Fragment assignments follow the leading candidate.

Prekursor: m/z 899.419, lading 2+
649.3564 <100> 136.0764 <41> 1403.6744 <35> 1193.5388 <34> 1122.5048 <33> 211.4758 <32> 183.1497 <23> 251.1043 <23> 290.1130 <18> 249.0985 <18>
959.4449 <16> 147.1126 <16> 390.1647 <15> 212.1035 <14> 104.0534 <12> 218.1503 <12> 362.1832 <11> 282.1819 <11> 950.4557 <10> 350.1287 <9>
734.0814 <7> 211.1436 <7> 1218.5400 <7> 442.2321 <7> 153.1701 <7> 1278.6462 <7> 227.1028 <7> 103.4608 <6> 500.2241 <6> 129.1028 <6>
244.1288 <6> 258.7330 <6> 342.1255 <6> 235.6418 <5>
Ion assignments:
* 147.11 = y1
* 218.15 = y2
* 959.44 = y9
* 1122.50 = y10
* 1193.54 = y11
* 1403.67 = y13
* 251.10 = b2
* 129.10 = y1-H2O
* 290.11 = b3-H2O
* 282.18 = int. PLA
* 136.08 = immonium Y
First choice: YSGSPLAYSFSEAGYAK (prob. 90%)
Molecular formula: C83H116N18O27
Calculated mass: 1796.8257 Da
Intensity explained: 43%
Cleavages seen: 7 of 16
Protein match: Nuclease SbcCD subunit D (sbcD, P23479)
Protein's organism: Bacillus subtilis
Order taken from the database: Y1-S2, G3-S4, P5-L6, S9-Y15

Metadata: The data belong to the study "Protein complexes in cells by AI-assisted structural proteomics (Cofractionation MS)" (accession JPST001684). Species sampled: Bacillus subtilis subsp. subtilis str. 168. Recorded for this sample: strain: 168. Digestion enzyme: trypsin. Measurements were performed with Q Exactive as the instrument.